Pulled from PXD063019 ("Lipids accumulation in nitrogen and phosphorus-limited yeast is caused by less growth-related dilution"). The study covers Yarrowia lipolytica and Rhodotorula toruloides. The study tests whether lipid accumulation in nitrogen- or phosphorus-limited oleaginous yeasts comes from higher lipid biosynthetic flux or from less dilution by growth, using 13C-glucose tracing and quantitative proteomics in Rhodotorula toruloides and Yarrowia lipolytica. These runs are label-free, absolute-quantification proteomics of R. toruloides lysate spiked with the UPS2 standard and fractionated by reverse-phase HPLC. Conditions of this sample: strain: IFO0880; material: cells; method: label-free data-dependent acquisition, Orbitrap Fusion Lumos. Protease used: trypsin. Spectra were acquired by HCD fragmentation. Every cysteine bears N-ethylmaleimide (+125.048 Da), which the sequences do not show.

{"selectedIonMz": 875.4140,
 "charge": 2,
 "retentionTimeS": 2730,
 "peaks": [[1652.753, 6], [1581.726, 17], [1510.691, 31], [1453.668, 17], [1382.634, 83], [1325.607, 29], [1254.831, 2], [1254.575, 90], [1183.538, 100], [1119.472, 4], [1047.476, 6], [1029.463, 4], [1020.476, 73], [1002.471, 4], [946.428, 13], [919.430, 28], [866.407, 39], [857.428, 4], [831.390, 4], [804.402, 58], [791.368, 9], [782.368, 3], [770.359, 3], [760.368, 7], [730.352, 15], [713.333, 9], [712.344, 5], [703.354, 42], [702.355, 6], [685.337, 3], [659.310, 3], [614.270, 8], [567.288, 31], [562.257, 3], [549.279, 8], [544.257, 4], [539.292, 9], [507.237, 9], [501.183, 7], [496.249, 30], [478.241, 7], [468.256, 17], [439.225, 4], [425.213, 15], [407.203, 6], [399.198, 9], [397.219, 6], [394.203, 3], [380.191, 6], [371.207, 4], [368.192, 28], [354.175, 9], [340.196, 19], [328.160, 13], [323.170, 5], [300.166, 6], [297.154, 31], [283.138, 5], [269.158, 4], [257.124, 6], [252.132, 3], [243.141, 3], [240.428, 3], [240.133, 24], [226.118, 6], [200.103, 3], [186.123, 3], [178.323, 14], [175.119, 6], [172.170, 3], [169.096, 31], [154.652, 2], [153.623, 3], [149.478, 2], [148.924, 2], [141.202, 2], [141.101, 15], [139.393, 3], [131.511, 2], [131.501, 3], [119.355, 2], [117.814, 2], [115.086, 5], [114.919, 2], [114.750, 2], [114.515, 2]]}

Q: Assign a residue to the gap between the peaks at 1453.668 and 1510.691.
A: The peaks are 57.023 apart, matching glycine (G) with residue mass 57.021.

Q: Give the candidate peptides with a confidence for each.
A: PAAGAGAAYTDTPVSNMR (confidence 0.99)

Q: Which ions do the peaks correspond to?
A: 141.101 [a2], 169.096 [b2], 175.119 [y1], 200.103 [int AAG], 240.133 [b3], 257.124 [int AGAG], 269.158 [a4], 297.154 [b4], 340.196 [a5], 368.192 [b5], 397.219 [a6], 407.203 [b6-H2O], 425.213 [b6], 468.256 [a7], 478.241 [b7-H2O], 496.249 [b7], 507.237 [y4], 539.292 [a8], 549.279 [b8-H2O], 567.288 [b8], 685.337 [y6-H2O], 702.355 [a9], 703.354 [y6], 712.344 [b9-H2O], 730.352 [b9], 782.368 [y16-H2O^2+], 791.368 [y16^2+], 804.402 [y7], 831.390 [b10], 866.407 [precursor-H2O^2+], 919.430 [y8], 946.428 [b11], 1002.471 [y9-H2O], 1020.476 [y9], 1029.463 [b12-H2O], 1047.476 [b12], 1183.538 [y10], 1254.575 [y11], 1325.607 [y12], 1382.634 [y13], 1453.668 [y14], 1510.691 [y15], 1581.726 [y16], 1652.753 [y17]